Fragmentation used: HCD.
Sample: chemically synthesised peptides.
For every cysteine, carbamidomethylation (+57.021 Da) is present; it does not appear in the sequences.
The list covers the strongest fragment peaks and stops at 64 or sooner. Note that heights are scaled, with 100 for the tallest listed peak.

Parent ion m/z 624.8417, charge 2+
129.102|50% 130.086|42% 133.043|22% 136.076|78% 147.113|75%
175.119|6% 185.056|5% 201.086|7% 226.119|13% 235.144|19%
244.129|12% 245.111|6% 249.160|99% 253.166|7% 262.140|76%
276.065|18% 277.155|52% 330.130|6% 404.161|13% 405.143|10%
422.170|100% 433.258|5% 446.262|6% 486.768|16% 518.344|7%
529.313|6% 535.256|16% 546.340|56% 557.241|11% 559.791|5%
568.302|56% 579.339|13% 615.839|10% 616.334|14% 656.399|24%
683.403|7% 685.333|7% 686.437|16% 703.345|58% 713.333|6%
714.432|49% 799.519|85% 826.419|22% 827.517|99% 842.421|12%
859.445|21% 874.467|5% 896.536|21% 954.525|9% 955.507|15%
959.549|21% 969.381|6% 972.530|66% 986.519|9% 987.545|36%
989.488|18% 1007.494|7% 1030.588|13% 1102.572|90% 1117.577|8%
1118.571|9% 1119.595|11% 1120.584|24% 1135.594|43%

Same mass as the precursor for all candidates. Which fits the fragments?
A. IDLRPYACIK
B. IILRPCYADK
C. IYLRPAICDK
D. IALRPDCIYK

Option C: IYLRPAICDK.

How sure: 0.99
Labelled peaks: 147.113: y1 | 262.140: y2 | 422.170: y3 | 535.256: y4 | 703.345: y6 | 859.445: y7 | 972.530: y8 | 486.768: y8^2+ | 1135.594: y9 | 568.302: y9^2+ | 277.155: b2 | 546.340: b4 | 714.432: b6 | 827.517: b7 | 987.545: b8 | 1102.572: b9 | 129.102: y1-H2O | 130.086: y1-NH3 | 244.129: y2-H2O | 245.111: y2-NH3 | 404.161: y3-H2O | 405.143: y3-NH3 | 685.333: y6-H2O | 842.421: y7-NH3 | 954.525: y8-H2O | 955.507: y8-NH3 | 1117.577: y9-H2O | 1118.571: y9-NH3 | 559.791: y9-NH3^2+ | 529.313: b4-NH3 | 249.160: a2 | 518.344: a4 | 686.437: a6 | 799.519: a7 | 959.549: a8 | 615.839: parent-H2O^2+ | 616.334: parent-NH3^2+ | 276.065: internal CD | 433.258: internal YLR | 557.241: internal PAICD | 133.043: imm(C(cam)) | 136.076: imm(Y)